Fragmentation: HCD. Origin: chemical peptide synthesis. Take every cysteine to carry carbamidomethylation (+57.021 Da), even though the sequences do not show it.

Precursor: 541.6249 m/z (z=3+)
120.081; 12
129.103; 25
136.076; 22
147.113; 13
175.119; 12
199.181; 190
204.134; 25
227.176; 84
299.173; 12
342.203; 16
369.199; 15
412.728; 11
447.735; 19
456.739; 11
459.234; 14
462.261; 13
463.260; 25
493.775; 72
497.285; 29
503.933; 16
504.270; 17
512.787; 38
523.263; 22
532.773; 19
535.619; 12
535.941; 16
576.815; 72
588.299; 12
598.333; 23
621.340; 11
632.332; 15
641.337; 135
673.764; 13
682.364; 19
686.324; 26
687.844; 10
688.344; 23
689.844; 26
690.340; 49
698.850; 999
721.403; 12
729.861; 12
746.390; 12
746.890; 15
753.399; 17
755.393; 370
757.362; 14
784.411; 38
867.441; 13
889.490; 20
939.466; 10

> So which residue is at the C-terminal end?
Arginine, i.e. R.

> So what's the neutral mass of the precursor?
The value is 1621.853 Da, the product of (m/z − 1.00728) and 3.

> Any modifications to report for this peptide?
No, there is none to report.

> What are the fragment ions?
175.119  y1 +R
369.199  y3 +HG
412.728  y7^2+
462.261  y8^2+ +V
512.787  y9^2+ +T
576.815  y10^2+ +Q
641.337  y11^2+ +E
698.850  y12^2+ +D
755.393  y13^2+ +L
503.933  y13^3+
227.176  b2 +IL
342.203  b3 +D
504.270  y9-NH3^2+
632.332  y11-H2O^2+
689.844  y12-H2O^2+
690.340  y12-NH3^2+
746.390  y13-H2O^2+
199.181  a2
535.619  p-H2O^3+
746.890  y13-H2O^2+ M+1

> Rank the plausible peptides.
ILDEQTVARVEHGR
How sure: secure
Also possible: none in contention